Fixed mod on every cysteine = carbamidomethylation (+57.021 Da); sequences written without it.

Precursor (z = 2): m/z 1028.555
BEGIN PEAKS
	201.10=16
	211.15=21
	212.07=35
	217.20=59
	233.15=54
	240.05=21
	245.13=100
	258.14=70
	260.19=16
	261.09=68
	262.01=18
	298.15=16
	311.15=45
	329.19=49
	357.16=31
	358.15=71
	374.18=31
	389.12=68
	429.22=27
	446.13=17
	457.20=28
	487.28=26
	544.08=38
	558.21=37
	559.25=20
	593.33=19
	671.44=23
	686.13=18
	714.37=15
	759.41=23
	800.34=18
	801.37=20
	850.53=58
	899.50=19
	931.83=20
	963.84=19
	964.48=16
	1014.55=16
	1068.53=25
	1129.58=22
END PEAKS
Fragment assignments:
201.10	b2
240.05	b3-H2O
258.14	b3
260.19	y2
329.19	a4
357.16	b4
374.18	y3
487.28	y4
558.21	y5
671.44	y6
714.37	b7
800.34	y7
850.53	y15++
899.50	y8
964.48	y18++
1014.55	y9
1129.58	y10
Best hit: EAGVPFIVNDDVELALNLK (confident)
Theoretical neutral mass: 2055.0888 Da
Intensity explained: 37%
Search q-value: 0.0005
Protein: Thiamine-phosphate synthase (thiE, P39594)
Position in protein: 71-89
Species: Bacillus subtilis
Measured neutral mass: 2055.095 Da

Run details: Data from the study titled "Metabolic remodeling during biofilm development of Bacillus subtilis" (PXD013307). Sample from Bacillus subtilis subsp. subtilis NCIB 3610 = ATCC 6051 = DSM 10. Sample conditions: strain: NCIB 3610; material: pellicle biofilm cells; time: 32 h. The enzyme used for digestion was trypsin. Fragmentation was done with HCD. Expect fragment mass errors of up to 0.5 m/z.